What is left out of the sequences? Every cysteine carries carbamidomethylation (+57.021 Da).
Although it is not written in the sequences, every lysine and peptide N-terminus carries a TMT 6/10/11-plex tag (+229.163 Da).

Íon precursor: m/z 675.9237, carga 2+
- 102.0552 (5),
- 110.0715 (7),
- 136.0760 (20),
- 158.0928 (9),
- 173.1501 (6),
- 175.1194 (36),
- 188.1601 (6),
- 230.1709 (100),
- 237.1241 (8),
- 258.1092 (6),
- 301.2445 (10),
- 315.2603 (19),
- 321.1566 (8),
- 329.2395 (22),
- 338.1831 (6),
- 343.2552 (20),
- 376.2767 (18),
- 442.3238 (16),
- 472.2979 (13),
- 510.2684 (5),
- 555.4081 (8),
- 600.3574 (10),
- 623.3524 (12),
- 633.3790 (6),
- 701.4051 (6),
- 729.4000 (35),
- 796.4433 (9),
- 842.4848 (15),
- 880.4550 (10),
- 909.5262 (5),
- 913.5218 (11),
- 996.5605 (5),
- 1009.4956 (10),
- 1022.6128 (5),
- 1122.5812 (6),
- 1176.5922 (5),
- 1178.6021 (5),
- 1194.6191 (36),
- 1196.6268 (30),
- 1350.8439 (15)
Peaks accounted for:
- imm E, 102.0552
- imm Y, 136.0760
- intact tag, 230.1709
- a1, 301.2445
- b1, 329.2395
- y1, 376.2767
- b2, 442.3238
- b3, 555.4081
- y3, 633.3790
- y4, 796.4433
- y5, 909.5262
- y6, 1022.6128
- prec, 1350.8439
Proposed sequence: VIIYQEK, confident, 99%
Formula: C58[13C]8H109N11[15N]2O16
Theoretical neutral mass: 1349.8324 Da
Matched intensity: 41%
Cleavages seen: 5 of 6
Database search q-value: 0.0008
From protein: Poly(U)-binding-splicing factor PUF60 (PUF60, Q9UHX1)
Residues: 496-502

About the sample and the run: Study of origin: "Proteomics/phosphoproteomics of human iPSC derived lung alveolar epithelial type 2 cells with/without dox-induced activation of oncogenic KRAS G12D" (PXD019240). The material is from Homo sapiens. Sample details: strain: iPSC line with NKX2-1 GFP and SFTPC tdTomato reporters; material: iPSC-derived alveolar epithelial type 2 cells; genotype: doxycycline-inducible KRAS G12D in AAVS1; extract: whole proteome; tmt mix: doxycycline vs vehicle. The protease here was trypsin. Acquisition instrument: Q Exactive HF-X. Fragment m/z values are singly charged equivalents where a charge could be assigned, and as recorded otherwise.